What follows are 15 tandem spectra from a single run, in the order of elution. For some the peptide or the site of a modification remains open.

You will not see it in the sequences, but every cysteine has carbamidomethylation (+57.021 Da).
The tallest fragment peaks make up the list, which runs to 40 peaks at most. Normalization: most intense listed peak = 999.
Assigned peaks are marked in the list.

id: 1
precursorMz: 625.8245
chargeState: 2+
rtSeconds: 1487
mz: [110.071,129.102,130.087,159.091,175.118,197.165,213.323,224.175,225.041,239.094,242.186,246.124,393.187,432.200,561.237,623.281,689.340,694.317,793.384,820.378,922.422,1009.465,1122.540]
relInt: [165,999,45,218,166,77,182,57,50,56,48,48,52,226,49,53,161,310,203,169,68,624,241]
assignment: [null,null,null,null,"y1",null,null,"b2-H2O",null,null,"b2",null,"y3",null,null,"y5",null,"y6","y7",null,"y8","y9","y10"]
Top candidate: KLSEVASE[Methyl]MSR 85%
Order taken from the database: S7-E8, M9-S10

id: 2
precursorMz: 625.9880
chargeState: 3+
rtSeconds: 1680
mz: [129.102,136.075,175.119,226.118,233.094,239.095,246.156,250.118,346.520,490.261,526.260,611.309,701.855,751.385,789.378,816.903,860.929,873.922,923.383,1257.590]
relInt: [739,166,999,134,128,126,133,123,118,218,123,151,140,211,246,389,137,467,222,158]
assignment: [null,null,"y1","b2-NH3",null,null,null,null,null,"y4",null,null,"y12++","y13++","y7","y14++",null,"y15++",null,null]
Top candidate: KNMVESQIRPSDVTDR at M+1 90%
Order taken from the database: E5-R9, P10-D12, V13-D15

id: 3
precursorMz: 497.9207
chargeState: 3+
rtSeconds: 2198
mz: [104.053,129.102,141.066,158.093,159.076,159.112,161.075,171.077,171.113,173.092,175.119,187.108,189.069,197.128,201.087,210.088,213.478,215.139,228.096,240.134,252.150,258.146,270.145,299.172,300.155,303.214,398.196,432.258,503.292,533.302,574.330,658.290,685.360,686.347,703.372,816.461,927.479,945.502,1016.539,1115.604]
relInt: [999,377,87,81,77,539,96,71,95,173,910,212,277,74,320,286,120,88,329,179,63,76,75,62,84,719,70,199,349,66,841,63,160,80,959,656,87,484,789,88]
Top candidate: no peptide assigned

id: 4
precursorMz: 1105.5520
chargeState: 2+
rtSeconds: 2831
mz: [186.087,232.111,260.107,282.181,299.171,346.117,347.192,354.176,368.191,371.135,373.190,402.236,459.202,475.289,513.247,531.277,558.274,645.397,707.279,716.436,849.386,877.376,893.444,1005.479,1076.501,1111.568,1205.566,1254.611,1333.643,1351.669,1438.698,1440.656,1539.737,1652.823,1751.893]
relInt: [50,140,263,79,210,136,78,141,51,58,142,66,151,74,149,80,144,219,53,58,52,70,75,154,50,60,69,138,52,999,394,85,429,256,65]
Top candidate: no confident match

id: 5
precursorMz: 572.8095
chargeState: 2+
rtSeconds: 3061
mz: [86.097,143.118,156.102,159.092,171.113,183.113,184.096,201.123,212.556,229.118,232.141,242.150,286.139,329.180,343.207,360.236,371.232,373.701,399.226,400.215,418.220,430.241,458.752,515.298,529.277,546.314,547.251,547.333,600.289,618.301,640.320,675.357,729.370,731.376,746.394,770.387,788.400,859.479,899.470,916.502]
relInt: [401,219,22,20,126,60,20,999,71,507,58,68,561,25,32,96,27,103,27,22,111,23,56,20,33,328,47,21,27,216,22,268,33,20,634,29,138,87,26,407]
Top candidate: no confident match

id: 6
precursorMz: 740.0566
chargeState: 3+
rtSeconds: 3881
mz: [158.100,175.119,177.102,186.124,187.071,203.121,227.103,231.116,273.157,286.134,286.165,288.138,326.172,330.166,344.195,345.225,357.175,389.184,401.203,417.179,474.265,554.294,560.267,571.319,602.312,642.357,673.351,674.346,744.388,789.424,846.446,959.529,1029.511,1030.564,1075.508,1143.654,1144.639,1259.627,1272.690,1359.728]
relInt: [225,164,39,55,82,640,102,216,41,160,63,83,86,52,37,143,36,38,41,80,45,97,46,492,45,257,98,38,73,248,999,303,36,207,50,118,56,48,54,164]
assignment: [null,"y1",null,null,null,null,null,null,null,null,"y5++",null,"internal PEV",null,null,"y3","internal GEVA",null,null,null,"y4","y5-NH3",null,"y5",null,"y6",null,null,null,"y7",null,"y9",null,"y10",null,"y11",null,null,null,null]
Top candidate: M[Oxidation]VGEVANQTAGLAVAFAPEVAR at M+1 85%
Order taken from the database: M1-G11, V14-A15, V20-A21

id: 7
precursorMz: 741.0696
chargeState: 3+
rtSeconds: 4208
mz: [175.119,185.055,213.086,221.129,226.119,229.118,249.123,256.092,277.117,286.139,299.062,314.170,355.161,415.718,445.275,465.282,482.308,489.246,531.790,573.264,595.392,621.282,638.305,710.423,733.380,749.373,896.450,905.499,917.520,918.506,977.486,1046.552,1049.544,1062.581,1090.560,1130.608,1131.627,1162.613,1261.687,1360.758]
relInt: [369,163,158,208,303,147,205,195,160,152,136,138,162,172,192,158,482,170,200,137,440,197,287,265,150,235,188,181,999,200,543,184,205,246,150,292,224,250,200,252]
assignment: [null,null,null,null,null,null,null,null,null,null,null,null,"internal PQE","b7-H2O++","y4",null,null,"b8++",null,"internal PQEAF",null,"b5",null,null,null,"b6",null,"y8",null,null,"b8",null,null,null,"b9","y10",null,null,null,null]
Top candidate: MREFGKVEIPQEAFINALK at M+1 90%
Order taken from the database: M1-G5, V7-E8, P10-Q11, E12-I15, N16-K19

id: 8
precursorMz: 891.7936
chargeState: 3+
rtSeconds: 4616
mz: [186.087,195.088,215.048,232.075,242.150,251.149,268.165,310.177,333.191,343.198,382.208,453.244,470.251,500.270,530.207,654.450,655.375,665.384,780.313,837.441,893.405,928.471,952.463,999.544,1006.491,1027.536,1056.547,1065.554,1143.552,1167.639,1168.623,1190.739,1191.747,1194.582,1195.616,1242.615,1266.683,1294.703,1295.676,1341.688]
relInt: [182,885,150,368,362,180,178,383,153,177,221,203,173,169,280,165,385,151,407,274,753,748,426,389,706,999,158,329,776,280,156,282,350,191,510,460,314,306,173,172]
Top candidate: no reliable match

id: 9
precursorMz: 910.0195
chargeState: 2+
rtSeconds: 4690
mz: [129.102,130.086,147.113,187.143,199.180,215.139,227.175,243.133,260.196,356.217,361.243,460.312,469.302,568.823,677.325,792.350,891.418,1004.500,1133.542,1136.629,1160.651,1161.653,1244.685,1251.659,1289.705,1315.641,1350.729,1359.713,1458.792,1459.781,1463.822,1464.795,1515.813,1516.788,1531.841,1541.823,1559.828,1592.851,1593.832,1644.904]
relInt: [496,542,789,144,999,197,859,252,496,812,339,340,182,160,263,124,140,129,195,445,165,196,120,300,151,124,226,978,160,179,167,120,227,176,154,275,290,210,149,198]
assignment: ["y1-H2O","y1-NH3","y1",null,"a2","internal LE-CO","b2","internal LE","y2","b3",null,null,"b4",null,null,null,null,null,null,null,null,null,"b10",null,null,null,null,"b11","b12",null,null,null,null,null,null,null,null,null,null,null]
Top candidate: ILELVDYRLEDVVIK at M+2 90%
Order taken from the database: V5-E10

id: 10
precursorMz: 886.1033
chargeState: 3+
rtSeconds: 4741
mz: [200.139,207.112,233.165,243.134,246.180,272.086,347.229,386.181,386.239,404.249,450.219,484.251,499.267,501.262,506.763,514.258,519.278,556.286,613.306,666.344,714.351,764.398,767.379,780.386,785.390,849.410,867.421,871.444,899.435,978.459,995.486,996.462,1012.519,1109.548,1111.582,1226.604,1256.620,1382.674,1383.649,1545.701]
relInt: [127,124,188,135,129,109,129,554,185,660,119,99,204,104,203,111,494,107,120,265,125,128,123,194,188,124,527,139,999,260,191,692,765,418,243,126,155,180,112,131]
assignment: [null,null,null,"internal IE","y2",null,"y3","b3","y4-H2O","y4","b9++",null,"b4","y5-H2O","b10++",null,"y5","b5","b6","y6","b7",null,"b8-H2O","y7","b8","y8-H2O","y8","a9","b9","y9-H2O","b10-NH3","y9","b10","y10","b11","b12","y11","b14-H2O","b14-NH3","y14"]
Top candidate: TFHIGGTANLVDSSFIESNFN[Deamidated]GTVK 99%
Order taken from the database: T1-H3, V24-K25

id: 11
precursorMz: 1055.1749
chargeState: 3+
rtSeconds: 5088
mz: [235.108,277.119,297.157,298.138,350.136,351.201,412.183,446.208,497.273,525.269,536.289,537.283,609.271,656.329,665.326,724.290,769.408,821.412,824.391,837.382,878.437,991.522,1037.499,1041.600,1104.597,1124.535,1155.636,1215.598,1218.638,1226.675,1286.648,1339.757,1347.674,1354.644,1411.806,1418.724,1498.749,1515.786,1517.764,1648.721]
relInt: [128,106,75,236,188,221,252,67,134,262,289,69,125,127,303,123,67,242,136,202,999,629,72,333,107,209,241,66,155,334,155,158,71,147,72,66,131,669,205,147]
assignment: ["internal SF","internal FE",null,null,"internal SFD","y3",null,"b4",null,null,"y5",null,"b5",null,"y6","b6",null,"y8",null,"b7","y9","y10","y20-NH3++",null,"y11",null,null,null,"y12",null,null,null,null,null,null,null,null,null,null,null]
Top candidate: GMKEYDISFDN[Deamidated]FEVPAVNLLGGVEGQGFK at M+2 75%; GMKEYDISFDNFEVPAVNLLGGVEGQGFK at M+3 10%
Deamidation and a 13C precursor both add about 1 Da.

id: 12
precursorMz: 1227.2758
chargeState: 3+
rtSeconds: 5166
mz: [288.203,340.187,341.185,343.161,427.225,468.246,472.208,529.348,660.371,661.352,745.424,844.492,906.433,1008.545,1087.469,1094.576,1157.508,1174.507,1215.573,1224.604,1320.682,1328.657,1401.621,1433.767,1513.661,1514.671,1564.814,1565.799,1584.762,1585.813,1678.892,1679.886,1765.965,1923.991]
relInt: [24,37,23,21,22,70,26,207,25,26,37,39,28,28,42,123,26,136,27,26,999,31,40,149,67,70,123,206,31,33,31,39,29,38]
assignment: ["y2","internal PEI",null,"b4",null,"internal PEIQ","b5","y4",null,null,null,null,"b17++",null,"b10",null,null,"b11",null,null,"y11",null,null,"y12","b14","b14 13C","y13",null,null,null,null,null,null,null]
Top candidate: GGDLEADDKWSPEIQLGTSIMIP[Oxidation]ETYVADLQLR at M+3 90%
Order taken from the database: G1-L4, A6-W10, P12-I14, Q15-G17, T18-I20, P23-D29, L30-Q31, L32-R33

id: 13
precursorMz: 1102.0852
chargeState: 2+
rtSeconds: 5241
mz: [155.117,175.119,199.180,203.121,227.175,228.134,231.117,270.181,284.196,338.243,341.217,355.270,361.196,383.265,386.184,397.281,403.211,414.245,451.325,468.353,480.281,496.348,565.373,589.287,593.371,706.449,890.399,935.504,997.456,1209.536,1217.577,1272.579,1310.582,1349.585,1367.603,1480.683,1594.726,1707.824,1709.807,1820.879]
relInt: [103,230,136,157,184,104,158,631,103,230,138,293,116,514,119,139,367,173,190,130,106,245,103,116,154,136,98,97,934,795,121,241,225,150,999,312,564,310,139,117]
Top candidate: none found

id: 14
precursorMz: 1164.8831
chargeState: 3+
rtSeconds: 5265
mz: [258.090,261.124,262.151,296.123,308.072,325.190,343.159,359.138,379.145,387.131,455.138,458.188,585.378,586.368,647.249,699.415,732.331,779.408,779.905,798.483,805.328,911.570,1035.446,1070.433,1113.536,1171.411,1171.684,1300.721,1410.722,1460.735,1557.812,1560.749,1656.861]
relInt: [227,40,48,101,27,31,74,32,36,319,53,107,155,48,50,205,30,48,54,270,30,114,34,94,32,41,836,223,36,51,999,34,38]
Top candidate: no reliable match

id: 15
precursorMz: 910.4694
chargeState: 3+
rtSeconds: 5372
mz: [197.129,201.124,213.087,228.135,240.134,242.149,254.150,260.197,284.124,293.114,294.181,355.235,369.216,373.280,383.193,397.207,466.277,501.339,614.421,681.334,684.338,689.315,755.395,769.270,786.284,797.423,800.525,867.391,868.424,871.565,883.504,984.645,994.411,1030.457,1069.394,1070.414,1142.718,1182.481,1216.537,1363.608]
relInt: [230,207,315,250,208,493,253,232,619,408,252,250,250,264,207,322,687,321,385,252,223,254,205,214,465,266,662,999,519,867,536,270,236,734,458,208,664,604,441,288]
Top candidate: unassigned

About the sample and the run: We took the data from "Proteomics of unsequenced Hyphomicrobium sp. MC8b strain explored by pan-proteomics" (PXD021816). The sample was sourced from Hyphomicrobium sp. MC8b. Conditions of this sample: strain: MC8b; material: cells; medium: mineral minimal medium; time: exponential phase; genome: PRJEB40967. The protease used was trypsin. Analysis was carried out on Q Exactive HF.